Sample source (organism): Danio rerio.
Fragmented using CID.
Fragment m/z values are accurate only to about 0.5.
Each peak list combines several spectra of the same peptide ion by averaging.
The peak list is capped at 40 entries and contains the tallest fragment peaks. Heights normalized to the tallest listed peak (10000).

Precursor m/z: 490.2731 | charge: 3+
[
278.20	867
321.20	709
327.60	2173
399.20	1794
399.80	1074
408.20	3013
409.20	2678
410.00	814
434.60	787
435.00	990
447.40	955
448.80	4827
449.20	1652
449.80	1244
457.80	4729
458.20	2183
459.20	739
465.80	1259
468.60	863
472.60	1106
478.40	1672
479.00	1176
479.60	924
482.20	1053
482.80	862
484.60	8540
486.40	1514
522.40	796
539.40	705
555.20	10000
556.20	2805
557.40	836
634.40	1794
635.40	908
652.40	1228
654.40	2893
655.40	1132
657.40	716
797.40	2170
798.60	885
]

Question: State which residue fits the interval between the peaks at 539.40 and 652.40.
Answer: Taking the difference yields 113.00, in agreement with leucine or isoleucine (L/I), residue mass 113.08.

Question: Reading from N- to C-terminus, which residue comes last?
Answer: Lysine, i.e. K.

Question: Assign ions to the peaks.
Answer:
* 321.20 = y3+ +SSK
* 408.20 = y4+ +S
* 555.20 = y5+ +F
* 278.20 = y5++
* 654.40 = y6+ +V
* 327.60 = y6++
* 465.80 = y8++ +LY
* 539.40 = b5+
* 652.40 = b6+ +L
* 457.80 = b8++ +YV
* 634.40 = b6-H2O+
* 448.80 = b8-H2O++
* 484.60 = precursor-H2O+++
* 556.20 = y5+ iso1
* 635.40 = b6-H2O+ iso1
* 655.40 = y6+ iso1

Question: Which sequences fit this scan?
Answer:
- EKPLALYVFSSSK (very high)